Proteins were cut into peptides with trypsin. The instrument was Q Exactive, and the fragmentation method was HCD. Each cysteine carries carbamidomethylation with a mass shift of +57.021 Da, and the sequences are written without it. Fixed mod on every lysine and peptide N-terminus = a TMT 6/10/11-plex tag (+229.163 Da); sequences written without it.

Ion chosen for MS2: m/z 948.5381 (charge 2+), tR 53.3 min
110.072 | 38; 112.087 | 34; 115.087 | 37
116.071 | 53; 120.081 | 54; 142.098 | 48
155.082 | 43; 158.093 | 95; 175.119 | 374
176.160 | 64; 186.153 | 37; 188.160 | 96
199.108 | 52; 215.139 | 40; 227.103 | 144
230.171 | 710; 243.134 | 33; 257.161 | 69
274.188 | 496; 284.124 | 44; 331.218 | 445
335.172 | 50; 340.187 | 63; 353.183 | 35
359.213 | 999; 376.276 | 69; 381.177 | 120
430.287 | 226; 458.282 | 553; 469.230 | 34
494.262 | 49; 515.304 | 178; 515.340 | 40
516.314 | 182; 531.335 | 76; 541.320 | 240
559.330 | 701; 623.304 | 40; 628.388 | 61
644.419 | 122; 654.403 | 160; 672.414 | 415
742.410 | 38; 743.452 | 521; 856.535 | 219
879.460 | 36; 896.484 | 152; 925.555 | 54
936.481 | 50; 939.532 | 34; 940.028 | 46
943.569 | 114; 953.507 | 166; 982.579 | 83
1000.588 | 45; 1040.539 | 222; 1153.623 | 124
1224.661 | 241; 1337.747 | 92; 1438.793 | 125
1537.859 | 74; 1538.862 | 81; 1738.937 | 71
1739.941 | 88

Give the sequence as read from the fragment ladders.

The precursor sits at m/z 948.5381 with charge 2+, so the neutral mass is 1895.062 Da.

y series, C-terminal residue first, counted from water plus a proton (19.018):
y1 175.119: +156.101 = R
y2 274.188: +99.069 = V
y4 516.314: +242.126 = tentatively E + L/I, order unknown
y6 742.410: +226.096 = tentatively E + P, order unknown
y8 896.484: +154.074 = tentatively G + P, order unknown
y9 953.507: +57.023 = G
y10 1040.539: +87.032 = S
y11 1153.623: +113.084 = L/I
y12 1224.661: +71.038 = A
y13 1337.747: +113.086 = L/I
y14 1438.793: +101.046 = T
y15 1537.859: +99.066 = V
From the last y ion to the intact peptide (MH+): 358.21 = E with the terminal +229.16

The b ladder begins at 1.007 (a proton) and is read from the N-terminus:
b1 359.213: +358.206 = E with the terminal +229.16
b2 458.282: +99.069 = V
b3 559.330: +101.048 = T
b4 672.414: +113.084 = L/I
b5 743.452: +71.038 = A
b6 856.535: +113.083 = L/I
b7 943.569: +87.034 = S
b8 1000.588: +57.019 = G

Result: EVTLALSG[154.074 Da][226.096 Da][242.126 Da]VR, incomplete where a mass is shown. L stands for leucine or isoleucine, which have the same mass.

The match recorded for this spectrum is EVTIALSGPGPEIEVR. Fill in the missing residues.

Gap 154.074 -> PG (154.074)
Gap 226.096 -> PE (226.095)
Gap 242.126 -> IE (242.127)
The peptide's calculated mass is 1895.057 Da.

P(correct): 0.99
Labelled peaks: 359.213 (b1) | 230.171 (intact tag) | 559.330 (b3) | 458.282 (b2) | 743.452 (b5) | 274.188 (y2) | 331.218 (a1) | 672.414 (b4) | 175.119 (y1) | 1224.661 (y12) | 541.320 (b3-H2O) | 430.287 (a2) | 1040.539 (y10) | 856.535 (b6) | 516.314 (y4) | 953.507 (y9) | 654.403 (b4-H2O) | 896.484 (y8) | 227.103 (internal PE) | 1438.793 (y14) | 1153.623 (y11) | 644.419 (a4) | 381.177 (internal PGPE) | 943.569 (b7) | 158.093 (y1-NH3) | 1337.747 (y13) | 982.579 (b8-H2O) | 1538.862 (y15 iso1) | 531.335 (a3) | 1537.859 (y15) | 257.161 (y2-NH3) | 340.187 (internal PEI) | 925.555 (b7-H2O) | 199.108 (internal PE-CO) | 936.481 (y9-NH3) | 494.262 (internal PGPEI) | 940.028 (precursor-NH3++) | 1000.588 (b8) | 284.124 (internal GPE) | 155.082 (internal GP) | 215.139 (internal TI) | 623.304 (internal PGPEIE) | 742.410 (y6) | 879.460 (y8-NH3) | 469.230 (internal PEIE) | 939.532 (precursor-H2O++) | 112.087 (imm(R-NH3)) | 243.134 (internal EI)